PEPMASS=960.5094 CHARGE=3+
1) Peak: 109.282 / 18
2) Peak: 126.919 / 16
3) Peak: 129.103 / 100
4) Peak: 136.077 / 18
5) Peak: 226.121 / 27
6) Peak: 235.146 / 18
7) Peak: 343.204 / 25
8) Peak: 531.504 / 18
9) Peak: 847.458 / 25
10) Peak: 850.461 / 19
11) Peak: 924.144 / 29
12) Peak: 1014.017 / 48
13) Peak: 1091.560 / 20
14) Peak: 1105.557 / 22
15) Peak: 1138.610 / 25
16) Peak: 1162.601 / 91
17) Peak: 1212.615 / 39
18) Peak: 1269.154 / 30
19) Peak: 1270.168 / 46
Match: DKVLGLDLGADDYLTKPFAMDELLAR
Confidence: 0.60
Other possibilities: nothing close
Fragment annotation:
136.077  imm(Y)
226.121  b2-H2O
343.204  b3
850.461  b16-H2O^2+
1162.601  y10
1212.615  b12
1269.154  y23^2+

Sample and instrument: Biological source: Acididesulfobacillus acetoxydans. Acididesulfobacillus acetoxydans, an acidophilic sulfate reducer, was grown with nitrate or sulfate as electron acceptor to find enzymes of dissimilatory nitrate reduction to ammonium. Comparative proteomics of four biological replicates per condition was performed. The sample: strain: DSM 29876; material: cells; medium: anoxic basal medium with glycerol and yeast extract; time: mid-exponential phase; treatment: nitrate as electron acceptor (20 mM nitrate). Digestion enzyme: trypsin. Instrument: Orbitrap Exploris 480; fragmentation: HCD.